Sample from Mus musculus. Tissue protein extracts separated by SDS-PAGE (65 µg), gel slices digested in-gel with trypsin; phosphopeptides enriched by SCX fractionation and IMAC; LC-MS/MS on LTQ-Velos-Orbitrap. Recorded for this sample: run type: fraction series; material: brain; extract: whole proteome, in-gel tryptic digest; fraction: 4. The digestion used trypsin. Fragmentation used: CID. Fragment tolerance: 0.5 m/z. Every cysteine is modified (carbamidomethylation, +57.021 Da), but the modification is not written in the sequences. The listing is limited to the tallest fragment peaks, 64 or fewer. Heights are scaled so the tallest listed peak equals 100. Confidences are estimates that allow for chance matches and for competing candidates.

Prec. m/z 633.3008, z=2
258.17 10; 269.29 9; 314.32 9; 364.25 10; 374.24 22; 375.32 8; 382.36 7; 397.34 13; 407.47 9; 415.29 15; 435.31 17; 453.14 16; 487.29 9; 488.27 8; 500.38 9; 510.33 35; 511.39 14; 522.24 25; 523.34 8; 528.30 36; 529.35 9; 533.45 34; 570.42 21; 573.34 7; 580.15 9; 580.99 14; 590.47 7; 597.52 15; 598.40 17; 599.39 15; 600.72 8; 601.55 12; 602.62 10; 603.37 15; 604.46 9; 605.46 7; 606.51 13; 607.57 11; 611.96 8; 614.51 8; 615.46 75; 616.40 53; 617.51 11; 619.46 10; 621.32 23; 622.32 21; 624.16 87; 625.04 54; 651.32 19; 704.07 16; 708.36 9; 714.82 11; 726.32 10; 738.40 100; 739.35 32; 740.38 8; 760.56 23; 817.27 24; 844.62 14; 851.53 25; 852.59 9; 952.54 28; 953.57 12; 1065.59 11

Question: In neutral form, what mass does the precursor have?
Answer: It is 1264.587 Da, since (m/z − 1.00728) × 2 gives that value.

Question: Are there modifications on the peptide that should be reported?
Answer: No modifications to list.

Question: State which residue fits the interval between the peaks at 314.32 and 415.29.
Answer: A residue mass of 101.05, that of threonine (T), matches the observed gap of 100.97.

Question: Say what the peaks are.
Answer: b3 at 314.32, b4-H2O at 397.34, b4 at 415.29, y3 at 435.31, b5-H2O at 510.33, b5-H2O isotope at 511.39, y4 at 522.24, y4 isotope at 523.34, b5 at 528.30, b5 isotope at 529.35, y9++ at 533.45, b6 at 615.46, p-H2O++ at 624.16, y5 at 651.32, y6 at 738.40, y6 isotope at 739.35, y7 at 851.53, y7 isotope at 852.59, y8 at 952.54, y8 isotope at 953.57, y9 at 1065.59

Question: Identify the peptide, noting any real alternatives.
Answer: AELTISESCQK
Confidence in the match: 90%

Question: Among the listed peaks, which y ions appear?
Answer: y3, y4, y5, y6, y7, y8 and y9.

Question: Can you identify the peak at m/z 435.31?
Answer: At m/z 435.31: y3, corresponding to the last 3 residues (CQK), charge 1+.